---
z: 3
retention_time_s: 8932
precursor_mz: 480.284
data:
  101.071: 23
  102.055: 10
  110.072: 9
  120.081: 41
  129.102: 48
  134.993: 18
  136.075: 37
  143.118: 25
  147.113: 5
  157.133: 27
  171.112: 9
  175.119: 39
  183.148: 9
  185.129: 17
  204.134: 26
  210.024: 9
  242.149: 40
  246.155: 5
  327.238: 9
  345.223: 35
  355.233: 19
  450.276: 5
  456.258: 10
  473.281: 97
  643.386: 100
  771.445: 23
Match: IAGLLEAQGIQVAR - 0.99
Molecular formula: C63H111N19O19
Monoisotopic mass: 1437.8304 Da
Cleavages seen: 9 of 13
Source protein: RNA polymerase sigma-54 factor (rpoN, P0A171)
Protein positions: 462-475
Precursor neutral mass: 1437.830 Da
Matched peaks:
ion	m/z
y1	175.119
y2	246.155
y3	345.223
y4	473.281
y6	643.386
y7	771.445
b2	185.129
b3	242.149
b4	355.233
y4-NH3	456.258
a2	157.133
a4	327.238
internal-GL-CO	143.118
internal-GL	171.112
Imm-Q	101.071
Imm-E	102.055

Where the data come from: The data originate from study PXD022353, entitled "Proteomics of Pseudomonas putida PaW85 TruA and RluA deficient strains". This one is from Pseudomonas putida KT2440. The sample: strain: PaW85 (KT2440 isogenic); material: whole cells; genotype: wild type; medium: M9 glucose + casamino acids; time: mid-log phase. Proteolysis: trypsin. Instrument = LTQ Orbitrap XL.